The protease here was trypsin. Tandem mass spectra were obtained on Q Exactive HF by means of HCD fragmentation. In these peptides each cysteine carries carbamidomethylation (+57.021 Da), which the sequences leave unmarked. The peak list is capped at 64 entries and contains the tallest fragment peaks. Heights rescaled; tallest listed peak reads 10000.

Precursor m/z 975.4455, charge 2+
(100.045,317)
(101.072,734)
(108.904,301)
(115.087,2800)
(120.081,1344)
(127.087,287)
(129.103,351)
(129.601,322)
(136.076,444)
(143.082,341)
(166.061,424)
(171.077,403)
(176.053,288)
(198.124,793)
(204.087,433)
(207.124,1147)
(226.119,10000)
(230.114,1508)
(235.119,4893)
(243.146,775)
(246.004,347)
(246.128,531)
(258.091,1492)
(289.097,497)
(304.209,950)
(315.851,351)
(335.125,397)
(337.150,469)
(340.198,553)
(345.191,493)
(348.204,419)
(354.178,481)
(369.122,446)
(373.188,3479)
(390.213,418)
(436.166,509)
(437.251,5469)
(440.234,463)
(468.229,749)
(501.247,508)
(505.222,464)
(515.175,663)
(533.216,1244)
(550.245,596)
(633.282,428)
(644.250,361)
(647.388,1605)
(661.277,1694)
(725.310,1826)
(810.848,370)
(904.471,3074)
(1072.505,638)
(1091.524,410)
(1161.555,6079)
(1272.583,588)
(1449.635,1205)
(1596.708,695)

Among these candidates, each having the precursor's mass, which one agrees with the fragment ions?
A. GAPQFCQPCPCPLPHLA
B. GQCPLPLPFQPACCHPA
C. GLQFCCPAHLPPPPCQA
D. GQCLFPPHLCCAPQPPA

A, sequence GAPQFCQPCPCPLPHLA.

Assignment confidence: 0.99
Matched peaks: 101.072 a2, 120.081 F immonium, 198.124 a3, 207.124 PH-CO internal, 226.119 b3, 235.119 PH internal, 258.091 PC internal, 289.097 CQ internal, 337.150 b4-NH3, 340.198 y3, 348.204 LPH internal, 354.178 b4, 373.188 PQF internal, 436.166 QFC internal, 437.251 y4, 468.229 PCPL internal, 501.247 b5, 515.175 PCPC internal, 533.216 PQFC internal, 633.282 a6, 644.250 b6-NH3, 647.388 y6, 661.277 b6, 725.310 PCPCPL internal, 904.471 y8, 1161.555 y10, 1272.583 y11-NH3, 1449.635 y12, 1596.708 y13